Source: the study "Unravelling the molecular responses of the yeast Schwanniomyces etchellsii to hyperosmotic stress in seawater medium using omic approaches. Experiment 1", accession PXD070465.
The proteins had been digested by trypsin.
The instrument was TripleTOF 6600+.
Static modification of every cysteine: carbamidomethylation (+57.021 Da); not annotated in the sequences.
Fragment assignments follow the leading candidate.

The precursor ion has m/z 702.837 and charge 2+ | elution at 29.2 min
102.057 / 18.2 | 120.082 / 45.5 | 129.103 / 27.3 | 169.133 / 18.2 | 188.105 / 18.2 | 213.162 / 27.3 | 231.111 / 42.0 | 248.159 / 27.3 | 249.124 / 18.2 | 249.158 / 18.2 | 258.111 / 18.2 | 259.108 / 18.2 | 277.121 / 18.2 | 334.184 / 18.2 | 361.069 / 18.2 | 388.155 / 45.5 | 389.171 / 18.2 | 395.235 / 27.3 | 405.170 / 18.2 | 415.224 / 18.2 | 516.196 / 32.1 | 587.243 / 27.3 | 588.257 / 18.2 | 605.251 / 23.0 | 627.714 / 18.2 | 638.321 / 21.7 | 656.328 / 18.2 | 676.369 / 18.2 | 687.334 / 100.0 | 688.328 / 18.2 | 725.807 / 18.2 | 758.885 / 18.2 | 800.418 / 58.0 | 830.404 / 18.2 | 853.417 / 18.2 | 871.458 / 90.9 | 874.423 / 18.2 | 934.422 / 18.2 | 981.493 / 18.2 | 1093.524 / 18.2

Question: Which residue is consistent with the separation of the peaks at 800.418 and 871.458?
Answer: The residue mass of alanine (A) is 71.037, which matches the gap of 71.040.

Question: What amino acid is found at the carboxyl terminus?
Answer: Residue: lysine (K).

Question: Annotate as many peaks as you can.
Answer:
| m/z | ion |
|---|---|
| 248.159 | y2 |
| 395.235 | y3 |
| 687.334 | y5 |
| 800.418 | y6 |
| 871.458 | y7 |
| 638.321 | y10^2 |
| 277.121 | b2 |
| 605.251 | b5 |
| 129.103 | y1-H2O |
| 981.493 | y8-H2O |
| 259.108 | b2-H2O |
| 388.155 | b3-H2O |
| 587.243 | b5-H2O |
| 249.124 | a2 |
| 120.082 | Imm-F |

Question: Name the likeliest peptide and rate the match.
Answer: EFEQAIEYFTK
How sure: 99%
Other contenders: none in contention

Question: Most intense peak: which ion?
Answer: m/z 687.334 is due to y5, that is, the last 5 residues (EYFTK), charge 1+.